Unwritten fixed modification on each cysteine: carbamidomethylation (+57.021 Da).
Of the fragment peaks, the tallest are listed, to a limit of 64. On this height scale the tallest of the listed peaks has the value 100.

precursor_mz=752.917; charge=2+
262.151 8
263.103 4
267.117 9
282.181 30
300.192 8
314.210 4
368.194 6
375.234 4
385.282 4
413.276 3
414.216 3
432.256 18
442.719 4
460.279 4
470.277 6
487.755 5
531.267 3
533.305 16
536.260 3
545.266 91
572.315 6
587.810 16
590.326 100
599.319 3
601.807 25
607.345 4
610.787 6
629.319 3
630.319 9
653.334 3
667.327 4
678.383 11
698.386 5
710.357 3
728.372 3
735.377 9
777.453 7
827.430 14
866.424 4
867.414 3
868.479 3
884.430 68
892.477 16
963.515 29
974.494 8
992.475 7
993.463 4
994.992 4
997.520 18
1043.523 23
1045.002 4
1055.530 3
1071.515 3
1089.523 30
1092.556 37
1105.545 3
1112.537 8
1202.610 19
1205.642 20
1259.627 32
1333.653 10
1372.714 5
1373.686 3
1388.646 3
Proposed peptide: VSLLEADVAFDVVK (0.99)
Elemental formula: C69H113N15O22; Theoretical neutral mass: 1503.8185 Da; Intensity explained: 21%; Cleavages seen: 8 of 13; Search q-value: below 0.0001; Observed mass: 1503.819 Da
Identified fragments: y10 (1092.556), b3-H2O (282.181), y9 (963.515), y11 (1205.642), y8 (892.477), y6 (678.383), b3 (300.192), y7 (777.453), y5 (607.345), a4 (385.282), y4 (460.279), SLL internal (314.210), b4 (413.276)
Likely also present: VAPPFKEVEFDIMYGTGISR, 3+, precursor 752.72. Ions: y2 (262.151), y3 (375.234), y4 (432.256), y5 (533.305), y6 (590.326), y8 (884.430), y9 (997.520), y10 (1112.537), b11 (1259.627), b12 (1372.714), y12 (1388.646)

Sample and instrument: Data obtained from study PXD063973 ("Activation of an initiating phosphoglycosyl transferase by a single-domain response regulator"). The sample was taken from Myxococcus xanthus DK 1622. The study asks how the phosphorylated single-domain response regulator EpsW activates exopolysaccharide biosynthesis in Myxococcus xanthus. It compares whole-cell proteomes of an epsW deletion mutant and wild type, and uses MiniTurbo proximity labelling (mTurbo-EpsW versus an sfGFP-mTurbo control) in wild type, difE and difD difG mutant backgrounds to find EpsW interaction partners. The sample: strain: DK1622 background; material: cells. The protease used was trypsin. Acquired on Orbitrap Exploris 480 with HCD.